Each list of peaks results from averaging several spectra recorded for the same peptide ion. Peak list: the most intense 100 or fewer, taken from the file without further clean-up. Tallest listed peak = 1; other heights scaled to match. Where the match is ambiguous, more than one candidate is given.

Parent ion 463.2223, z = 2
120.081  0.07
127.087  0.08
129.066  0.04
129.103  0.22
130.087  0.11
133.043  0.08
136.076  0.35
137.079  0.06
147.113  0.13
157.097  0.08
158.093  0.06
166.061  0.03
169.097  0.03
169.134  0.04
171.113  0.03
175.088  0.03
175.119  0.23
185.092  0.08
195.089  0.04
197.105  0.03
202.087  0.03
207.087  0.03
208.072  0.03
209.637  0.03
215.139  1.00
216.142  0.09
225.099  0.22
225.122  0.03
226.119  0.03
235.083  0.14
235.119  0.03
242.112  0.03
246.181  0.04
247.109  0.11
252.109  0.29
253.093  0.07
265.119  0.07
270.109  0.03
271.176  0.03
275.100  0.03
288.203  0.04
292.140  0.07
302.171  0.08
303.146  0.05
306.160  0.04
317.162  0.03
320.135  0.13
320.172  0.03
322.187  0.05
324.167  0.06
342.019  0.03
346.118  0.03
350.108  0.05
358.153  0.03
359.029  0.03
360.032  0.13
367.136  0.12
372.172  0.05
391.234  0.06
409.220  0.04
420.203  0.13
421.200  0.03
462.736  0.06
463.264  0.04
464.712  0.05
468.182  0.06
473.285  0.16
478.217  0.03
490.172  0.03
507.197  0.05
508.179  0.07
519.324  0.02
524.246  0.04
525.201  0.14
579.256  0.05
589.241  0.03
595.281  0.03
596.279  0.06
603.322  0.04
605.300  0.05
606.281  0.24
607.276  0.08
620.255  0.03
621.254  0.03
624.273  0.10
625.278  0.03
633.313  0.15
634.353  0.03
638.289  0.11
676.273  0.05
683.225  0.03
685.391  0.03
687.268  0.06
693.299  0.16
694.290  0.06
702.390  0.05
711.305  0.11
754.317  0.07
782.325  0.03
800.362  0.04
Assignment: NHDTGVSPV, probability 99%
Mods: none | Calculated mass: 924.4301 Da | Share of listed intensity explained: 33% | Protein match: Outer membrane protein A (ompA, P0A910) | Protein positions: 135-143 | Taxon: Escherichia coli | Order not shown by the fragments: N1-H2, P8-V9
Identified fragments:
y2: 215.14
y3: 302.17
b2: 252.11
b3: 367.14
b4: 468.18
b5: 525.20
b6: 624.27
b7: 711.31
b2-NH3: 235.08
b3-NH3: 350.11
b5-H2O: 507.20
b5-NH3: 508.18
b7-H2O: 693.30
a6: 596.28
y2 isotope: 216.14
b6 isotope: 625.28
b7-H2O isotope: 694.29

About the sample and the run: This sample is of Escherichia coli origin. The spectra were recorded with HCD fragmentation.